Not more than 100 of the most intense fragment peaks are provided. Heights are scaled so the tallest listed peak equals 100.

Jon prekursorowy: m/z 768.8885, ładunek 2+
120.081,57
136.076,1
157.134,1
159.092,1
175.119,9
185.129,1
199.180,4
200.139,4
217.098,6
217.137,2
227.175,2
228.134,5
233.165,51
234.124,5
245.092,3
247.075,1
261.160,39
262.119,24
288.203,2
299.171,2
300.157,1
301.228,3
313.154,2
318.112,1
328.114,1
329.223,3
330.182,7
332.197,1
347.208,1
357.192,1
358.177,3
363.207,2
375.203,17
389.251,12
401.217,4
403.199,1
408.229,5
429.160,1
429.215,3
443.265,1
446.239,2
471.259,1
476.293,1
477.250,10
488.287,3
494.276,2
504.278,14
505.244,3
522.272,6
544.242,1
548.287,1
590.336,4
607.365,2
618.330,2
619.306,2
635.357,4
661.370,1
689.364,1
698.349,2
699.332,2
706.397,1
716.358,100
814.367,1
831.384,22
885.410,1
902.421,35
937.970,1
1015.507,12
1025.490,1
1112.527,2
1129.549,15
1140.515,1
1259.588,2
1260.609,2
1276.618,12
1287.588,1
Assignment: FLFNLADPDDTIR - firm, 99%
Mods: none
Intensity explained: 85%
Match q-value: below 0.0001
Source protein: Protein HflK (Pden_3670, A1B893)
Position in protein: 197-209
Taxon: Paracoccus denitrificans
Residues whose order the peaks leave open: F1-L2
Labelled peaks:
175.119 y1
288.203 y2
389.251 y3
504.278 y4
619.306 y5
716.358 y6
831.384 y7
902.421 y8
1015.507 y9
1129.549 y10
1276.618 y11
261.160 b2
408.229 b3
522.272 b4
635.357 b5
706.397 b6
698.349 y6-H2O
699.332 y6-NH3
1112.527 y10-NH3
1259.588 y11-NH3
505.244 b4-NH3
618.330 b5-NH3
689.364 b6-NH3
233.165 a2
494.276 a4
607.365 a5
157.134 LA-CO internal
185.129 LA internal
200.139 NL-CO internal
228.134 NL internal
234.124 FN-CO internal
262.119 FN internal
299.171 NLA internal
300.157 LAD internal
328.114 DPD internal
375.203 LFN internal
429.160 PDDT internal
446.239 FNLA internal
488.287 LFNL internal
120.081 imm(F)

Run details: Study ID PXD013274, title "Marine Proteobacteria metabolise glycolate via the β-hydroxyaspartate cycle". The specimen is from Paracoccus denitrificans PD1222. The digest was prepared with trypsin. These spectra were measured on Q Exactive.